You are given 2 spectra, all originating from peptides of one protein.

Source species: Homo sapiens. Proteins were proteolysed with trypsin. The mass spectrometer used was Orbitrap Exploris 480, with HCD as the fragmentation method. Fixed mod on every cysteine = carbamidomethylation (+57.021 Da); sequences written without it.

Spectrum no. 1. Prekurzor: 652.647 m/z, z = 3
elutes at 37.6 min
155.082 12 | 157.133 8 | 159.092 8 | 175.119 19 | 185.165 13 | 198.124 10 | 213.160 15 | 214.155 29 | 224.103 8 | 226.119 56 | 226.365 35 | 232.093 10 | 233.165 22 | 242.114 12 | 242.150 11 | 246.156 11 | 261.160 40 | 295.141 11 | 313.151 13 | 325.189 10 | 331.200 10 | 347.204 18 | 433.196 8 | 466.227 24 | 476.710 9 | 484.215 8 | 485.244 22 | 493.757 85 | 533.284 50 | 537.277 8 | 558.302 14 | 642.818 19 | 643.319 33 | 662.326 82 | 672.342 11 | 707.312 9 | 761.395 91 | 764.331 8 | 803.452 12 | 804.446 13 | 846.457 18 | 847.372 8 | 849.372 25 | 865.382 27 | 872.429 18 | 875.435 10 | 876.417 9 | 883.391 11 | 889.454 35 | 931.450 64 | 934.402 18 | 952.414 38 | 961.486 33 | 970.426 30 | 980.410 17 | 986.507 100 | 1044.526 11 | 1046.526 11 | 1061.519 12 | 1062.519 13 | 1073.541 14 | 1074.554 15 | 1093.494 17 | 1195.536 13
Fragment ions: 175.12: y1, 246.16: y2, 347.20: y3, 533.28: y4, 662.33: y5, 761.40: y6, 889.45: y7, 986.51: y8, 493.76: y8++, 1073.54: y9, 537.28: y9++, 155.08: b2, 242.11: b3, 313.15: b4, 484.22: b7, 883.39: b12, 970.43: b13, 1195.54: b15, 872.43: y7-NH3, 485.24: y8-NH3++, 224.10: b3-H2O, 295.14: b4-H2O, 707.31: b10-H2O, 764.33: b11-H2O, 865.38: b12-H2O, 952.41: b13-H2O, 198.12: internal-PQ-CO, 226.12: internal-PQ, 325.19: internal-PQV, 159.09: imm. W
Leading candidate: GPSAGGGPGSGTSPQVEWTAR, probability 0.99
Further peaks fit a co-eluting peptide: SGSLDSELSVSPK, charge 2, m/z 653.33; its peaks: 232.09: b3, 331.20: y3, 846.46: y8, 961.49: y9

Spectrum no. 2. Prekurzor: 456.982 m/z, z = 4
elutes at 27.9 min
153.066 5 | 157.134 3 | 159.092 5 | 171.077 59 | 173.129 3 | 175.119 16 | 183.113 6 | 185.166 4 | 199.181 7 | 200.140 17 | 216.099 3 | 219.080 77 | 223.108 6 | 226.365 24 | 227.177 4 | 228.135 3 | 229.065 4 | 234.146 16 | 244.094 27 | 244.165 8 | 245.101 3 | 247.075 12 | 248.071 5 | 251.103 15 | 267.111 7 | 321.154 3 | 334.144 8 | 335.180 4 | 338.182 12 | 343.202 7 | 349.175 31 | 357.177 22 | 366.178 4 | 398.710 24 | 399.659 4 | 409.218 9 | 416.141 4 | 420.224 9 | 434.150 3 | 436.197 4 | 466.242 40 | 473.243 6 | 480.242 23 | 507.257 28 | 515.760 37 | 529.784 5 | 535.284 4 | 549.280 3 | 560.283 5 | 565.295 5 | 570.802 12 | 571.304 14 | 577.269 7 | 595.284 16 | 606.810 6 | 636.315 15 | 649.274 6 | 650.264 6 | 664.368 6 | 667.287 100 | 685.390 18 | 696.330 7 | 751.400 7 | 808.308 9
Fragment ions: 175.12: y1, 338.18: y2, 409.22: y3, 466.24: y4, 595.28: y5, 696.33: y6, 267.11: b2, 366.18: b3, 560.28: b5, 349.18: b6++, 398.71: b7++, 480.24: b8++, 515.76: b9++, 565.30: b10++, 321.15: y2-NH3, 577.27: y5-H2O, 606.81: b11-H2O++
Leading candidate: HEVPPHVYAVTEGAYR, probability 0.99

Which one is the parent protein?
Myosin-14 (MYH14, Q7Z406).